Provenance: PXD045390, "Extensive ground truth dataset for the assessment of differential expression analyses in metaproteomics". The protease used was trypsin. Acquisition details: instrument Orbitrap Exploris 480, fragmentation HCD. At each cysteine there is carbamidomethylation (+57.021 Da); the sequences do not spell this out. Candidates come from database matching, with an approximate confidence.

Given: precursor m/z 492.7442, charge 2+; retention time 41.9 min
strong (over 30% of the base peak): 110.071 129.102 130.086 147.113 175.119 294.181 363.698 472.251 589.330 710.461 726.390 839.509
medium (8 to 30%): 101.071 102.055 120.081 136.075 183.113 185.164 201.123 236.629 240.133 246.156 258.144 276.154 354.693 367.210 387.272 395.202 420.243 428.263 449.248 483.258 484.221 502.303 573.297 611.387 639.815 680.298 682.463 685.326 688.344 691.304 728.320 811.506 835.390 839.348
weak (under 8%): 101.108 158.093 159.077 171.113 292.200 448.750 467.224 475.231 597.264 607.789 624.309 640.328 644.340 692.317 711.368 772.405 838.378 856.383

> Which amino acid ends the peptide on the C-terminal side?
K = lysine.

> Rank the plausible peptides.
KQGFDDFK
Estimated confidence: 0.98
Runners-up: nothing close

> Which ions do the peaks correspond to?
immonium Q 101.071, a1 101.108, immonium F 120.081, y1-H2O 129.102, y1-NH3 130.086, y1 147.113, b2-NH3 240.133, y2 294.181, b6 691.304, y6 728.320, b7 838.378, y7 856.383

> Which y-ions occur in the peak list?
y1, y2, y6 and y7.

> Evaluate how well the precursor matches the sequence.
Computed m/z 492.7429, giving +2.6 ppm error.

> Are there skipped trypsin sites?
Number missed: 1, directly after K1.

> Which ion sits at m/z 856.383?
For m/z 856.383, the assignment is y7: the last 7 residues (QGFDDFK), charge 1+.